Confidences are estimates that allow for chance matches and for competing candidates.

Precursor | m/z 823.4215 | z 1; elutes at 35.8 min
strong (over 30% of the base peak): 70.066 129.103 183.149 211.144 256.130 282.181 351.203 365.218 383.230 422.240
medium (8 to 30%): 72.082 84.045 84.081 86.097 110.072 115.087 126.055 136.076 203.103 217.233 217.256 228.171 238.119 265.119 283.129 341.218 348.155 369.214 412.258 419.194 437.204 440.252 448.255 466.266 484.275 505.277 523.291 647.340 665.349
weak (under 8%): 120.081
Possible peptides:
* SAPLATTY, probability 99%
Modified residues: none
Molecular formula: C37H58N8O13
Mass error: +2.3 ppm
Bonds covered: 5 of 7
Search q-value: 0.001
Taxon: Hermetia illucens
Order not shown by the fragments: S1-A2, T7-Y8
Peak identities: [(282.18, "int APL"), (70.07, "Imm-P"), (256.13, "b(3)"), (351.20, "b(4)-18"), (383.23, "int PLAT"), (422.24, "b(5)-18"), (86.10, "Imm-L/I"), (369.21, "b(4)"), (440.25, "b(5)"), (665.35, "y(6)"), (283.13, "y(2)"), (136.08, "Imm-Y"), (341.22, "a(4)"), (437.20, "y(4)-18"), (412.26, "a(5)"), (523.29, "b(6)-18"), (647.34, "y(6)-18"), (484.28, "int PLATT"), (265.12, "y(2)-18")]

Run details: Species of origin: Hermetia illucens. Conditions of this sample: material: whole larvae; time: fifth-instar larvae, 24 h after challenge; treatment: untreated control; extract: 8 M urea lysate, ultrafiltration filtrate (peptides). Proteolytic digestion was not part of the sample preparation. Recorded with HCD fragmentation (instrument: Q Exactive HF-X).